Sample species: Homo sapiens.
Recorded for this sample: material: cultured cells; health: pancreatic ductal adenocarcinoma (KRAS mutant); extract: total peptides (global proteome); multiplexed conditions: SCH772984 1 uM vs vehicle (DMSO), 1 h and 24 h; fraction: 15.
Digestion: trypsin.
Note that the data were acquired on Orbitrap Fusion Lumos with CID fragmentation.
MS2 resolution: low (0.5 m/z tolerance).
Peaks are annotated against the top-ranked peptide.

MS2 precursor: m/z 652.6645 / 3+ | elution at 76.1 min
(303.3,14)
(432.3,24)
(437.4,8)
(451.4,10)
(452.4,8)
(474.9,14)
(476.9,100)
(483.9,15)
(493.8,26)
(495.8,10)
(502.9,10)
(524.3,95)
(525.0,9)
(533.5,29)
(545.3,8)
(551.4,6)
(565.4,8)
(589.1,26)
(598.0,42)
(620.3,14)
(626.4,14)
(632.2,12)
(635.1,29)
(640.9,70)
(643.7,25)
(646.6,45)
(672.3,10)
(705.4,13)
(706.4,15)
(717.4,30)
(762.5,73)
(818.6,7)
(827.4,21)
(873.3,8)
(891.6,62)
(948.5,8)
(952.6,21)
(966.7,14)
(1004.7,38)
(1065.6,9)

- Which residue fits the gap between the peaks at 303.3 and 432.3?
  The gap is 129.0, which matches glutamate (E), residue mass 129.0.

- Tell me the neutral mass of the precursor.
  It is 1954.972 Da, since (m/z − 1.00728) × 3 gives that value.

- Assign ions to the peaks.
  y2 +QR at 303.3, y3 +E at 432.3, y4 +L at 545.3, y5 +C[+57.0215] at 705.4, y6 +G at 762.5, y8^2 +VE at 495.8, y11^2 +DGT at 632.2, b2 +[+304.2071]-FL at 565.4, b6 at 966.7, b6^2 at 483.9, b7 +V at 1065.6, b7^2 at 533.5, b8^2 +E at 598.0, b9^2 +G at 626.4, b10^2 +C[+57.0215] at 706.4, b12^2 +LE at 827.4, y7-18^2 at 437.4, b6-18 at 948.5, b7-18^2 at 524.3, b8-18^2 at 589.1, b12-18^2 at 818.6, b13^2 or y7 at 891.6

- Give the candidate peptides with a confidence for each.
  1. [+304.2071]-FLQDGTVEGC[+57.0215]LEQR [confident, 99%]

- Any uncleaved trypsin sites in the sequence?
  The peptide contains none.

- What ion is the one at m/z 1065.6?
  The m/z 1065.6 peak is b7, meaning the first 7 residues (FLQDGTV), charge 1+.